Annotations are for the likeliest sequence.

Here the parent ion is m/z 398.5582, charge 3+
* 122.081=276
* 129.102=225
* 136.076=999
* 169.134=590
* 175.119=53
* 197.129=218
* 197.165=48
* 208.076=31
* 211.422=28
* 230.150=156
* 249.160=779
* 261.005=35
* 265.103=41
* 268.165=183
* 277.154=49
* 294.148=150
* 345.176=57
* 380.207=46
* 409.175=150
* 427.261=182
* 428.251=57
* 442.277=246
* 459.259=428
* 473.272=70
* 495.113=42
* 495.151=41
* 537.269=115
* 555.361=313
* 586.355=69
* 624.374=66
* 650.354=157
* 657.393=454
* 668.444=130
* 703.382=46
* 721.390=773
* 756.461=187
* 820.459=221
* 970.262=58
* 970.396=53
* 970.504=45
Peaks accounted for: y2 294.148, y3 409.175, y4 537.269, y5 650.354, y6 721.390, y7 820.459, y8++ 459.259, b2 277.154, b4 473.272, b6 657.393, y1-H2O 129.102, y2-CH4SO 230.150, y3-CH4SO 345.176, y5-CH4SO 586.355, y6-H2O 703.382, y7-CH4SO 756.461, y8-CH4SO++ 427.261, a2 249.160, internal PV-CO 169.134, internal PV 197.129, internal PVA 268.165, internal ALKD 428.251, internal PVALKD 624.374, imm Y 136.076
Sequence: YLPVALKDM[+15.9949]K, probability 0.99
Formula: C55H92N12O15S | Bonds covered: 7 of 9 | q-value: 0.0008 | Protein match: Alcohol dehydrogenase (SS50377_15735, V6LUE4) | Observed mass: 1192.653 Da

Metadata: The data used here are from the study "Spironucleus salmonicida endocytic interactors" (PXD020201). The sample derives from Spironucleus salmonicida. The study looks at the endocytic system of Giardia lamblia and related metamonads, including clathrin heavy chain (CHC) and light chain across lineages. For Spironucleus salmonicida, HA-tagged CHC interactors were identified by native (non-cross-linked) co-immunoprecipitation, with co-IPs from non-transgenic wild-type parasites as controls. Conditions of this sample: extract: native anti-HA co-immunoprecipitation eluate. Enzymatic digestion was performed using trypsin. Spectra were acquired on Orbitrap Fusion Lumos.